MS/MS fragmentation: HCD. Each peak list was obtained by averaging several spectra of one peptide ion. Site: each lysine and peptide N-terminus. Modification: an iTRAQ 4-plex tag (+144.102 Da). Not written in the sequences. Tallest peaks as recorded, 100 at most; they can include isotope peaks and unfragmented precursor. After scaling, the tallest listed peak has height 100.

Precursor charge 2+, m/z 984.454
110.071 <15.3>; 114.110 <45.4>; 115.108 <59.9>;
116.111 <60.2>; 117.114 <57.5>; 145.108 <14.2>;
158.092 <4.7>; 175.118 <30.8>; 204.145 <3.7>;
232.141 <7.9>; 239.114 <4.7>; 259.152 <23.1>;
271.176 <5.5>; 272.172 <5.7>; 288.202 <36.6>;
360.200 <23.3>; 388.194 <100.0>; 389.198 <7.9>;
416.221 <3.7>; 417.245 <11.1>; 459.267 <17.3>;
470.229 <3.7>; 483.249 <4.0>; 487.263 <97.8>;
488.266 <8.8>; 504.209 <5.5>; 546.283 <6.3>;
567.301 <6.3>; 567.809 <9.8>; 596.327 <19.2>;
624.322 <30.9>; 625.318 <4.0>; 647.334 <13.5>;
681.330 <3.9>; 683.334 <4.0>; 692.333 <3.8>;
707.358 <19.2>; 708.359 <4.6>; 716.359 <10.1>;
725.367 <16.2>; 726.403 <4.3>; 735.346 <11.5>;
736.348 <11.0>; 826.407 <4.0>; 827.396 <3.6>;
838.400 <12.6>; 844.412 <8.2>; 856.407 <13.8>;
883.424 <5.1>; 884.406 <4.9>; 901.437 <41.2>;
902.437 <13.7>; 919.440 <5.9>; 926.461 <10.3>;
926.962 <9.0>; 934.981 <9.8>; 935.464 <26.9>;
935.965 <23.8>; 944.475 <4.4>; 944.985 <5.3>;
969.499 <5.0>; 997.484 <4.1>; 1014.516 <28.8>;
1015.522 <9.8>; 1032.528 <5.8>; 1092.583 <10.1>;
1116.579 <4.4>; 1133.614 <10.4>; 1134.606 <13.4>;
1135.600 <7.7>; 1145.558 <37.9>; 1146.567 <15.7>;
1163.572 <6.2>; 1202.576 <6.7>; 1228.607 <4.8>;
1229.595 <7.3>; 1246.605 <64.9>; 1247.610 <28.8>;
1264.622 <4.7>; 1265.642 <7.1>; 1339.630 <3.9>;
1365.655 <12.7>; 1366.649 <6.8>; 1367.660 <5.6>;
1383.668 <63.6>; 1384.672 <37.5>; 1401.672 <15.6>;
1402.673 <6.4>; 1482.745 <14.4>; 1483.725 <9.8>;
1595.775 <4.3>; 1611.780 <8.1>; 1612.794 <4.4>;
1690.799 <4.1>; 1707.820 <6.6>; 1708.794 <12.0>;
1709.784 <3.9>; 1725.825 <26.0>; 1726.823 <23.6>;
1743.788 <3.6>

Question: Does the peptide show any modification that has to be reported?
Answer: Yes: phosphorylation on S10.

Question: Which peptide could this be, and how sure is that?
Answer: NEVHTMLGQS[+79.9663]TEEIR [strong, 90%]; NEVHTMLGQST[+79.9663]EEIR [very weak, 5%]

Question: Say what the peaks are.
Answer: 110.071 H immonium, 114.110 tag reporter, 115.108 tag reporter, 116.111 tag reporter, 117.114 tag reporter, 145.108 intact tag, 158.092 y1-NH3, 175.118 y1, 239.114 internal HT, 259.152 b1, 271.176 y2-NH3, 288.202 y2, 360.200 a2, 388.194 b2, 389.198 b2 isotope, 417.245 y3, 459.267 a3, 487.263 b3, 488.266 b3 isotope, 546.283 y4, 596.327 a4, 624.322 b4, 625.318 b4 isotope, 647.334 y5, 692.333 y12-H3PO4(2+), 707.358 b5-H2O, 708.359 b5-H2O isotope, 716.359 y6-H3PO4, 725.367 b5, 838.400 b6-H2O, 844.412 y7-H3PO4, 856.407 b6, 901.437 y8-H3PO4, 902.437 y8-H3PO4 isotope, 935.464 p-H3PO4(2+), 935.965 p-H3PO4(2+) isotope, 969.499 b7, 1014.516 y9-H3PO4, 1015.522 y9-H3PO4 isotope, 1145.558 y10-H3PO4, 1146.567 y10-H3PO4 isotope, 1246.605 y11-H3PO4, 1247.610 y11-H3PO4 isotope, 1383.668 y12-H3PO4, 1384.672 y12-H3PO4 isotope, 1482.745 y13-H3PO4, 1483.725 y13-H3PO4 isotope, 1611.780 y14-H3PO4, 1612.794 y14-H3PO4 isotope